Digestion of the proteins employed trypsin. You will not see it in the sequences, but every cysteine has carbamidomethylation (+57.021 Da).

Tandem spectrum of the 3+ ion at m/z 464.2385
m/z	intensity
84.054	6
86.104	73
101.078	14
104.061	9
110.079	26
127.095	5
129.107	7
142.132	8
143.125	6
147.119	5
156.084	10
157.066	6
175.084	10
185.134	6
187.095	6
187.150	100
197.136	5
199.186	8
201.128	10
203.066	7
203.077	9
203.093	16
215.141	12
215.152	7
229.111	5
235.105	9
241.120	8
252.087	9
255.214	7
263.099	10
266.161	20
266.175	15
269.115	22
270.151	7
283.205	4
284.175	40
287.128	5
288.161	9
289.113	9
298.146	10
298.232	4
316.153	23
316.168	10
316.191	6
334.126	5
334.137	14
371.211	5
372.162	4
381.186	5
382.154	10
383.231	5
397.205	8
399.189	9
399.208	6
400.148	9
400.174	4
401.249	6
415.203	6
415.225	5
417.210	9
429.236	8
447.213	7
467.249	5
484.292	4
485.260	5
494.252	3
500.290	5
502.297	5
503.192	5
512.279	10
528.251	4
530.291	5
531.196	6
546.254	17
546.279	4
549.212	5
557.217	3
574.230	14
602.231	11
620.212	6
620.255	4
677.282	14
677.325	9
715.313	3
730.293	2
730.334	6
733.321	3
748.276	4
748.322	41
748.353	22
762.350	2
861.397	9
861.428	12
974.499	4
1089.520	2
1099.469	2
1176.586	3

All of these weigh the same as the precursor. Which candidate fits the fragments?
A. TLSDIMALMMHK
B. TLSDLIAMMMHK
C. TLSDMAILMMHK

B: TLSDLIAMMMHK. Matching the b and y ions to the spectrum gives 10 for A, 12 for B and 8 for C.

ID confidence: 99%
Fragment matches:
a2 187.150
b2-18 197.136
b2 215.141
y2-18 266.161
y2 284.175
internal LSD-18 298.146
internal LSD 316.153
internal IAM 316.168
internal AMM 334.126
y3-18 397.205
b4-18 399.189
internal MMH 400.148
y3 415.203
b4 417.210
internal LSDL 429.236
internal IAMM 447.213
a5 502.297
b5-18 512.279
y4-18 528.251
b5 530.291
internal MMMH 531.196
y4 546.254
y5 677.282
y6 748.322
y7 861.428
y8 974.499
y9 1089.520
y10 1176.586